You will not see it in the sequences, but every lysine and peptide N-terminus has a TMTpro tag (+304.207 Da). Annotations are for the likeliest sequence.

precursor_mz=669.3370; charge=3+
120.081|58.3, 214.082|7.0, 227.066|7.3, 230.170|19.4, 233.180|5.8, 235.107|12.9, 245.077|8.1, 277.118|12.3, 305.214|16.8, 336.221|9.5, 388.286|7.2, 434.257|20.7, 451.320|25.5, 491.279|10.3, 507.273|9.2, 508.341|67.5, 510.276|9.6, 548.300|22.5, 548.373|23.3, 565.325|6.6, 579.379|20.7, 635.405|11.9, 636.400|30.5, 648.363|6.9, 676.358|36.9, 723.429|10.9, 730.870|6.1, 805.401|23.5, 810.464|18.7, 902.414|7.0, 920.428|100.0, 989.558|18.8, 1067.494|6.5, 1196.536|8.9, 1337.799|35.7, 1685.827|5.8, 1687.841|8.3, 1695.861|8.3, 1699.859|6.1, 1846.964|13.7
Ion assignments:
- y1+ +K, 451.320
- y2+ +G, 508.341
- y3+ +A, 579.379
- y4+ +G, 636.400
- y5+ +S, 723.429
- y6+ +S, 810.464
- b1+ +E, 434.257
- b2+ +G, 491.279
- b3+ +G, 548.300
- b4+ +Q, 676.358
- b5+ +E, 805.401
- b6+ +D, 920.428
- b7+ +F, 1067.494
- b8+ +E, 1196.536
- b6-H2O+, 902.414
- a4+, 648.363
- internal ED-H2O, 227.066
- internal ED, 245.077
- internal FE, 277.118
- F immonium, 120.081
- intact tag, 305.214
Proposed peptide: EGGQEDFESSGAGK
ID confidence: 0.99
Chemical formula: C72[13C]14H134N18[15N]4O32
Monoisotopic mass: 2004.9886 Da
Error: +0.3 ppm
Matched intensity: 70%
Bonds covered: 13 of 13
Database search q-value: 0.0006
Source protein: Keratin, type I cytoskeletal 9 (KRT9, P35527)
Residues: 459-472
Observed mass: 2004.989 Da
Specificity: one end was not made by the enzyme

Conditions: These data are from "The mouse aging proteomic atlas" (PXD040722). The sample material stems from Mus musculus. Sample details: strain: C57BL/6J; genotype: wild type; mixed in run: ages 6, 15, 24 and 30 months. Proteolytic enzyme: trypsin. Source instrument: Orbitrap Fusion Lumos.